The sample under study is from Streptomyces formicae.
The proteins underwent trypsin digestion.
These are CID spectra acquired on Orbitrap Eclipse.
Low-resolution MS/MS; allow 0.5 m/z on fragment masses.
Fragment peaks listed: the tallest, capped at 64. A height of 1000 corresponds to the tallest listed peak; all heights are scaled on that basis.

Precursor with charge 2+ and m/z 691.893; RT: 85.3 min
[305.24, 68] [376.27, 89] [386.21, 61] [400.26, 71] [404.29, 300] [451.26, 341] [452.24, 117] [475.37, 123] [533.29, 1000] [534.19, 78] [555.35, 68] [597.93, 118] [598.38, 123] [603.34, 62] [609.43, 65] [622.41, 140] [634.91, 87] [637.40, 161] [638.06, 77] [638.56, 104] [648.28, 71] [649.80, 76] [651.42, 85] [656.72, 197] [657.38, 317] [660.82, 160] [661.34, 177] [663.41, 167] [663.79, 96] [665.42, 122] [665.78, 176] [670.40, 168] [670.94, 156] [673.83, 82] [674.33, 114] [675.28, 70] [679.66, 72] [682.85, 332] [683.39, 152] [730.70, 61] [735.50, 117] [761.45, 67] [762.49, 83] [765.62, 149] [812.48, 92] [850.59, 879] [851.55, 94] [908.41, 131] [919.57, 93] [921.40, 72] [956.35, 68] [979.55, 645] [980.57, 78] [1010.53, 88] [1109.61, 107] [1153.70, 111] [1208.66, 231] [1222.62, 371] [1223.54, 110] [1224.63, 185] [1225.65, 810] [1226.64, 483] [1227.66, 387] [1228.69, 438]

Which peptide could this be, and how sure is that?
(+304.21)-VAFLDC(+57.02)VVR (confidence 99%)

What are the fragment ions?
  376.27 a1+
  404.29 b1+
  475.37 b2+
  533.29 y4+
  534.19 y4+ isotope
  622.41 b3+
  648.28 y5+
  682.85 precursor-H2O++
  735.50 b4+
  761.45 y6+
  850.59 b5+
  851.55 b5+ isotope
  908.41 y7+
  979.55 y8+
  980.57 y8+ isotope
  1010.53 b6+
  1109.61 b7+
  1208.66 b8+

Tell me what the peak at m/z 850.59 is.
m/z 850.59 is labelled b5+, which refers to the first 5 residues (VAFLD), charge 1+.

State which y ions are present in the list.
y4, y5, y6, y7 and y8.

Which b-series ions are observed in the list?
b1, b2, b3, b4, b5, b6, b7 and b8.

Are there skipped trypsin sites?
No missed cleavages.